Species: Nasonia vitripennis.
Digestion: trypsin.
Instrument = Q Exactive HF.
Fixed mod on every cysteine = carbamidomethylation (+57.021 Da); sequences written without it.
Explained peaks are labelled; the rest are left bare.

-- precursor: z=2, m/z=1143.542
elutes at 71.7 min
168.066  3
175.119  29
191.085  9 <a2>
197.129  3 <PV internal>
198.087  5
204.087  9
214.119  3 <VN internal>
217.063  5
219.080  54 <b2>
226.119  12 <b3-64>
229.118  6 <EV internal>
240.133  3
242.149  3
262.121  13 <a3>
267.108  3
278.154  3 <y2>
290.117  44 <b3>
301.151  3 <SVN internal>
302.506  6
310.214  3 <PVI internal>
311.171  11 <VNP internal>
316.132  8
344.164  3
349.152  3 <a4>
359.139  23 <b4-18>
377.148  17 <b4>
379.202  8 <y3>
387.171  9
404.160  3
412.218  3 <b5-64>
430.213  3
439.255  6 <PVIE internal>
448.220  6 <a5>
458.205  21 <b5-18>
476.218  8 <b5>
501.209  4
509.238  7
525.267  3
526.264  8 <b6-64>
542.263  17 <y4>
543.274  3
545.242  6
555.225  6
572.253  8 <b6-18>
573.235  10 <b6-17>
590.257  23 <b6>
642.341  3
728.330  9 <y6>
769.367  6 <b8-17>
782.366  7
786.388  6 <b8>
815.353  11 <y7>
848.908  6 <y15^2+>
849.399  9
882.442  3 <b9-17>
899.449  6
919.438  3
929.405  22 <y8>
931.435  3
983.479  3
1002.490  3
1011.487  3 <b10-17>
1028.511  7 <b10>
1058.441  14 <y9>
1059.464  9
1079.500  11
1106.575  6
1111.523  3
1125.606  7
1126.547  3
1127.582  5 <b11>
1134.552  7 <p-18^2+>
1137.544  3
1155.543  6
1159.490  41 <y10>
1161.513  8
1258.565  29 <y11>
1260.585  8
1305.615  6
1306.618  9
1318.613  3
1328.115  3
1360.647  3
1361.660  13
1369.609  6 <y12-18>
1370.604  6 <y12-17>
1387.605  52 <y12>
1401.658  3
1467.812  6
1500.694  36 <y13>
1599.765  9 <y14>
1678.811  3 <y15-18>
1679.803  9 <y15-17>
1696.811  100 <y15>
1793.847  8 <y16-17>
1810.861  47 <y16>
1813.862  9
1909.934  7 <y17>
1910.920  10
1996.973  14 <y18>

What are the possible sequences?
M(+15.99)AASVNPVIEVTENSGEYTMK (probable, 90%)